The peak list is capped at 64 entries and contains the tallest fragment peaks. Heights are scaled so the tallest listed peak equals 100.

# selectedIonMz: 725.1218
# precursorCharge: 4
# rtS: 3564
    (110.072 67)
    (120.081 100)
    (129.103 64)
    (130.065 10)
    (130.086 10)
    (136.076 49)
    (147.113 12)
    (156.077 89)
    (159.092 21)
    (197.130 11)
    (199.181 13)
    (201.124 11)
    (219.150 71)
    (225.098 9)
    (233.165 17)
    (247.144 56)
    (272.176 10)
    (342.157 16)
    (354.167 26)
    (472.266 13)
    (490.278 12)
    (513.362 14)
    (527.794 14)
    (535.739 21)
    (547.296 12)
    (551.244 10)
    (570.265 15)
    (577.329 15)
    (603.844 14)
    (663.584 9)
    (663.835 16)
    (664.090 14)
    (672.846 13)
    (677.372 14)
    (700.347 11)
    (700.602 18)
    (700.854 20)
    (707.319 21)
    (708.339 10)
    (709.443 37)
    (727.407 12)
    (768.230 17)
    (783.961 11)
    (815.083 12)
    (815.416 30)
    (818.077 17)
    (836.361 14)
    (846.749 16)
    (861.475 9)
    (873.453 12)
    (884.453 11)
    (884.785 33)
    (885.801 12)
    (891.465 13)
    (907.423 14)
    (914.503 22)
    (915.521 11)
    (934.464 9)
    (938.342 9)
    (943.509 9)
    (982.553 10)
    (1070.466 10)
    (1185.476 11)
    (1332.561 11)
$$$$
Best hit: VFLSHADRKVWLLFDYAEHDLWH (99%)
Mods: none; Chemical formula: C139H193N35O34; Calculated monoisotopic mass: 2896.4449 Da; Share of listed intensity explained: 62%; Backbone bonds with an ion: 14 of 22; Protein: Cyclin-dependent kinase 8 (CDK8, P49336); Protein positions: 84-106; Species: Homo sapiens; Neutral mass: 2896.458 Da
Assignments: imm(H) = 110.072; imm(F) = 120.081; imm(Y) = 136.076; y1 = 156.077; imm(W) = 159.092; internal-LS = 201.124; a2 = 219.150; internal-SH = 225.098; b2 = 247.144; y2 = 342.157; y5 2+ = 354.167; b9 2+ = 527.794; y8 2+ = 535.739; y4 = 570.265; b10 2+ = 577.329; y21 4+ = 663.584; y21 4+ M+1 = 663.835; y21 4+ M+2 = 664.090; y5 = 707.319; b20 3+ = 815.083; b20 3+ M+1 = 815.416; y6 = 836.361; y20 3+ = 846.749; y21 3+ = 884.453; y21 3+ M+1 = 884.785; y7 = 907.423; b15 2+ = 914.503; y8 = 1070.466; y9 = 1185.476; y10 = 1332.561

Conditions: This sample is of Homo sapiens origin. Note that fragmentation was by HCD.